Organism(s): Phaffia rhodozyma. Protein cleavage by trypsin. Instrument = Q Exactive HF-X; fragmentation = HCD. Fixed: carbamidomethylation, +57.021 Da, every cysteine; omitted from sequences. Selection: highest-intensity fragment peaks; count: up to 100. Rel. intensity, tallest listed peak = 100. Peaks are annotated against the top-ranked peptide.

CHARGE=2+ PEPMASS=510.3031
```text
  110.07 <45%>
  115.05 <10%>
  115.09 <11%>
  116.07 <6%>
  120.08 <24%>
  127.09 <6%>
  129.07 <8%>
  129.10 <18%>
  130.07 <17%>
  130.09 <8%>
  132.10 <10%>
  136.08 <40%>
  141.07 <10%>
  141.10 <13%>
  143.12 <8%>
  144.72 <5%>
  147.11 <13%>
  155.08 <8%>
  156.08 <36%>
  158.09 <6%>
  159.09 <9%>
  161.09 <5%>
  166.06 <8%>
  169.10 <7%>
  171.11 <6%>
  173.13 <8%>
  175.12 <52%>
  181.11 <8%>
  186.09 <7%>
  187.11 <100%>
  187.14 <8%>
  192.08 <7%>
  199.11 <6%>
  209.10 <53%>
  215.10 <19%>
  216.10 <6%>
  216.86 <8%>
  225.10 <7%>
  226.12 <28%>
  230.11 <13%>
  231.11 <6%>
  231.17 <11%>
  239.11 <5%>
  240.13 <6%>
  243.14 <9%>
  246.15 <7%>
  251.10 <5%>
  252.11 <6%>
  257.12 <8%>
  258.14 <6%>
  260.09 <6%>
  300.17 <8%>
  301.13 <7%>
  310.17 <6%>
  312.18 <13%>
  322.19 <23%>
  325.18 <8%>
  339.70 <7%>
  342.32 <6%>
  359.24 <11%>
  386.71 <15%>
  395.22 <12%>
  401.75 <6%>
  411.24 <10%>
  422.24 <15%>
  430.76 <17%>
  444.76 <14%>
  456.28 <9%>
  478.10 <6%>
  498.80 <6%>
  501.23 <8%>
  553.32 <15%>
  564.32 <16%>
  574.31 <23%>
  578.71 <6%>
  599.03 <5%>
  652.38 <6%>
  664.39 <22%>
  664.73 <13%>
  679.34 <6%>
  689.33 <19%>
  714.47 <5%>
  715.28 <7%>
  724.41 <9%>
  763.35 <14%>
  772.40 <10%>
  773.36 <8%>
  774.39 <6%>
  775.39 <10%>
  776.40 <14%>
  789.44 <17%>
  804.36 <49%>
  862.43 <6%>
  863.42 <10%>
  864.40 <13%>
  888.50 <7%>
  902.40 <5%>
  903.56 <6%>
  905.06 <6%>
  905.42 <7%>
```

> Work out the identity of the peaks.
132.10: y1 +I | 231.17: y2 +V | 456.28: y4 +PQ | 209.10: b2 +AH | 322.19: b3 +I | 564.32: b4 +K[GG] | 789.44: b6 +PQ | 395.22: b6++ | 888.50: b7 +V | 444.76: b7++ | 772.40: b6-NH3 | 386.71: b6-NH3++ | 181.11: a2 | 110.07: imm(H)

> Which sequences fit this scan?
AHIK[GG]PQVI (prob. 95%)
Likely interfering peptide: DVDDYVHR/2 at m/z 509.73, with 175.12: y1 | 215.10: b2 | 312.18: y2 | 411.24: y3 | 574.31: y4 | 689.33: y5 | 804.36: y6